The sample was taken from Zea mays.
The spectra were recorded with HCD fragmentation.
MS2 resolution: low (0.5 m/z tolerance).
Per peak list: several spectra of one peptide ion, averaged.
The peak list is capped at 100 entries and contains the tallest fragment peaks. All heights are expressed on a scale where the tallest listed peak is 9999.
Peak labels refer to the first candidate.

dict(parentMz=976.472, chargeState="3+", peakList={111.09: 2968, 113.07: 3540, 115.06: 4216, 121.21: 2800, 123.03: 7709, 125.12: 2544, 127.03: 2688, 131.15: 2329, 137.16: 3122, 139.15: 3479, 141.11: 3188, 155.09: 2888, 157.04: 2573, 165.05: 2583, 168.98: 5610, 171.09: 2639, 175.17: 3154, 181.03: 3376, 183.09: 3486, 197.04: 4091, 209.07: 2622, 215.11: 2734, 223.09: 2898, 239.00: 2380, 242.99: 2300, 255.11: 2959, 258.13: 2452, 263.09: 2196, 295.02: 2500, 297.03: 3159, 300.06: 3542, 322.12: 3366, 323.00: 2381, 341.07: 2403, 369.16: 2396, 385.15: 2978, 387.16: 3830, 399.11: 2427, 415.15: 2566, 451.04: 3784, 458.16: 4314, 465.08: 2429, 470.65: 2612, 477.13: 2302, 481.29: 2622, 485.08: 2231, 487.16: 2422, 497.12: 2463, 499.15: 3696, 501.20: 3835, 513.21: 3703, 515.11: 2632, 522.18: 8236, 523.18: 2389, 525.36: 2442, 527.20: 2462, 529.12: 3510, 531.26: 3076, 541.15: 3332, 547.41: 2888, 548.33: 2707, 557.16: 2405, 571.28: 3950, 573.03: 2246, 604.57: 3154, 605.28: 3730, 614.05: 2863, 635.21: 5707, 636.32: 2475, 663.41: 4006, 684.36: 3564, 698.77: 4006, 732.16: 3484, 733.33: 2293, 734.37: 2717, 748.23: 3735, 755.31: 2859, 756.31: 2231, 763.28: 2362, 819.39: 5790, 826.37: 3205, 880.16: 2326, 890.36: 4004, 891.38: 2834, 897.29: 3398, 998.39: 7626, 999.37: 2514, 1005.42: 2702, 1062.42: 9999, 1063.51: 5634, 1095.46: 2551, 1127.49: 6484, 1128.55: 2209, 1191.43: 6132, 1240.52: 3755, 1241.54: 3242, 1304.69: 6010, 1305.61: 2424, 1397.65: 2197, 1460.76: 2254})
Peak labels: 175.17 (y1 +R), 322.12 (y2 +M(+15.99)), 451.04 (y3 +E), 522.18 (y4 +A), 635.21 (y5 +L), 748.23 (y6 +L), 819.39 (y7 +A), 890.36 (y8 +A), 1005.42 (y9 +D), 1062.42 (y10 +G), 1191.43 (y11 +E), 1304.69 (y12 +L), 1460.76 (y14 +GV), 465.08 (b4), 897.29 (b8), 734.37 (b14++), 763.28 (b15++ +G), 157.04 (y1-H2O), 732.16 (b7-H2O), 523.18 (y4 isotope), 636.32 (y5 isotope), 891.38 (y8 isotope), 1063.51 (y10 isotope)
Ranked matches:
1. SDDM(+15.99)ATLFESLVAAGVLEGDAALLAEM(+15.99)R (confidence 0.99)
PTMs: oxidation on M4 and oxidation on M27
Calculated monoisotopic mass: 2926.3940 Da
Stretches of unproven order: S1-M4, A5-F8, E9-A14